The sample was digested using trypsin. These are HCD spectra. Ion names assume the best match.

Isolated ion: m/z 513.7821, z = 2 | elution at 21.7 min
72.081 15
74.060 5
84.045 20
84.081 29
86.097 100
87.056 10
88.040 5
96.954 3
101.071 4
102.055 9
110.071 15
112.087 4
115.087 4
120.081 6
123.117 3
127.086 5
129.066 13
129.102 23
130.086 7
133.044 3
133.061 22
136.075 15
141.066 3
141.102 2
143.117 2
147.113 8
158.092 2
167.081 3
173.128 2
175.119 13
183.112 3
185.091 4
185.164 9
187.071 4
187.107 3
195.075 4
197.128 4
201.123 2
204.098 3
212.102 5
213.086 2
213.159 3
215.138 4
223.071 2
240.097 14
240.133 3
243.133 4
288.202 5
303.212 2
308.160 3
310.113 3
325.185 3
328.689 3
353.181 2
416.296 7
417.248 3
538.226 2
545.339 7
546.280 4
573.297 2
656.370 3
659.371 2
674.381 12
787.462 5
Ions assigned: 175.119 y1; 303.212 y2; 416.296 y3; 545.339 y4; 674.381 y5; 787.462 y6; 240.097 b2; 353.181 b3; 158.092 y1-NH3; 656.370 y5-H2O; 328.689 y5-H2O++; 223.071 b2-NH3; 84.045 a1; 212.102 a2; 325.185 a3; 215.138 int. IE-CO; 243.133 int. IE; 84.081 Imm-K-NH3; 86.097 Imm-L/I; 101.071 Imm-Q; 102.055 Imm-E; 112.087 Imm-R-NH3
Candidate peptides:
  (pyro)-QQIEELKR, probability 98%
Modifications: cyclisation to pyroglutamate on the N-terminus | Elemental formula: C44H75N13O15 | Theoretical neutral mass: 1025.5506 Da | Explained intensity: 52% | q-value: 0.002 | Precursor neutral mass: 1025.550 Da | Residues whose order the peaks leave open: Q1-Q2